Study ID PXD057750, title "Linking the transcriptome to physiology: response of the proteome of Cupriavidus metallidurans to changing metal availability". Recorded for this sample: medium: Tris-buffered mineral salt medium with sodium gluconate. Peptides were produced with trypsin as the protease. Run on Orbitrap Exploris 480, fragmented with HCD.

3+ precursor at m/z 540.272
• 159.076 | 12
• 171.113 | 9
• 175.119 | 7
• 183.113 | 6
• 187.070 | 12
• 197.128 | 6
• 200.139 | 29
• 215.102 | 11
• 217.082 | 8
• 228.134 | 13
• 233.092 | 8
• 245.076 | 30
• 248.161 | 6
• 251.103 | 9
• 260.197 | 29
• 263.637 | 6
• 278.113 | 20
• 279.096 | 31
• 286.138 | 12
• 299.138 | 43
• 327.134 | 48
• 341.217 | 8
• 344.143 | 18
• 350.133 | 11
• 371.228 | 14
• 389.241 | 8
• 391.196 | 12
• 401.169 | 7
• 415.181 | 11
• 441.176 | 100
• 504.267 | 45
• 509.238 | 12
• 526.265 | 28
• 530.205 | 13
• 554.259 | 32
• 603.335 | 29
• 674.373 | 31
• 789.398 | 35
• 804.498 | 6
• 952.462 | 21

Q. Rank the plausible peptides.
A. YYNIIYDAVDEIK
How sure: secure
Other contenders: nothing close

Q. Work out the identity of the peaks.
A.
y2	260.20
y3	389.24
y4	504.27
y5	603.34
y6	674.37
y7	789.40
y8	952.46
b2	327.13
b3	441.18
b4	554.26
y3-H2O	371.23
a2	299.14
a4	526.27
internal DA-CO	159.08
internal AV	171.11
internal DA	187.07
internal NI-CO	200.14
internal VD	215.10
internal DE-CO	217.08
internal NI	228.13
internal DE	245.08
internal YD-CO	251.10
internal YN	278.11
internal YD	279.10
internal DAV	286.14
internal NII	341.22
internal VDE	344.14
internal YDA	350.13
internal YNI	391.20
internal DAVD	401.17
internal AVDE	415.18